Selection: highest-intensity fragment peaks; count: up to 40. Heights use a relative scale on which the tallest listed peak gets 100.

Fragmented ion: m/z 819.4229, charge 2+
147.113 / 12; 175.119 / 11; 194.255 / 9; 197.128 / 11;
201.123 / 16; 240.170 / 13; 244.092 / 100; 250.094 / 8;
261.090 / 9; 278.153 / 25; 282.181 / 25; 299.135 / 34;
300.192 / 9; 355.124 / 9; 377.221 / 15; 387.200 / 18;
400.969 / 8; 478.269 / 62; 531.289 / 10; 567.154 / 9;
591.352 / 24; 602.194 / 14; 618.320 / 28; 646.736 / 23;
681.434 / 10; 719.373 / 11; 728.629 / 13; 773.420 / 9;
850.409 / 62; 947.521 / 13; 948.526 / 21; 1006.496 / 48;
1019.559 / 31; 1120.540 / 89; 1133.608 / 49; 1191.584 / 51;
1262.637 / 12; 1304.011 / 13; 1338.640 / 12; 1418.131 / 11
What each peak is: 175.119 (y1), 531.289 (y4), 618.320 (y5), 719.373 (y6), 850.409 (y7), 1006.496 (y9), 1120.540 (y10), 1191.584 (y11), 1338.640 (y12), 201.123 (b2), 300.192 (b3), 282.181 (b3-H2O)
Peptide call: LSVFANGVMTSIQDR - high
Mods: none
Precursor error: +4.2 ppm
Bonds covered: 10 of 14
Observed mass: 1636.831 Da

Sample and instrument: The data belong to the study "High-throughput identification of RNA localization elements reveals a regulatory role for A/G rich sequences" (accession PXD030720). The sample analysed here came from Mus musculus. The sample: material: RNA pull-down eluate from differentiated neuronal cell lysate; extract: desthiobiotinylated RNA affinity purification. The proteins underwent trypsin digestion. Source instrument: Q Exactive HF. The software merged each recognised isotope cluster into one peak at charge 1.